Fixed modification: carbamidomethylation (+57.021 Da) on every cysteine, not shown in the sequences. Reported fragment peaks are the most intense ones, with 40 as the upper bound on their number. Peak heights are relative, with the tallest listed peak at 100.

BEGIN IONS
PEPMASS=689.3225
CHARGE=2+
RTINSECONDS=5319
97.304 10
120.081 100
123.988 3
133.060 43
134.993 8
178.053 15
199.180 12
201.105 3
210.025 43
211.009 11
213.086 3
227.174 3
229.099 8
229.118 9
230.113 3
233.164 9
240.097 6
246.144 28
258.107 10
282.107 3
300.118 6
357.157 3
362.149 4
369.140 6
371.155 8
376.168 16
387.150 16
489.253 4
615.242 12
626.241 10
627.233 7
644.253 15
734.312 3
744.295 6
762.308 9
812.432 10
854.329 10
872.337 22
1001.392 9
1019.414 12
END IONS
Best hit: QEPSDSPMFIIN (99%)
Mods: none; Chemical formula: C60H92N14O21S; Monoisotopic mass: 1376.6282 Da; Precursor error: +1.6 ppm; Matched intensity: 71%; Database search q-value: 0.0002; From protein: Desmoglein-1 (DSG1, Q02413); Location: 201-212; Organism: Homo sapiens; Specificity: one end was not made by the enzyme; Residues whose order the peaks leave open: Q1-E2, P3-S6, P7-M8
What each peak is: imm F = 120.081; y1 = 133.060; internal II-CO = 199.180; internal PM-CO = 201.105; internal II = 227.174; internal PM = 229.099; y2-NH3 = 229.118; a2 = 230.113; b2-H2O = 240.097; y2 = 246.144; b2 = 258.107; internal PSD-H2O = 282.107; internal PSD = 300.118; internal PMF = 376.168; internal PSDS = 387.150; internal PMFI = 489.253; internal PSDSPM = 615.242; b6-H2O = 626.241; b6-NH3 = 627.233; b6 = 644.253; b8-H2O = 854.329; b8 = 872.337; b9-H2O = 1001.392; b9 = 1019.414

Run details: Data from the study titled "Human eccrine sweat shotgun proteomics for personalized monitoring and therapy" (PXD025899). The sample was prepared from Homo sapiens. The protein sample was treated with trypsin for digestion. Mass spectrometer Q Exactive Plus, fragmentation HCD.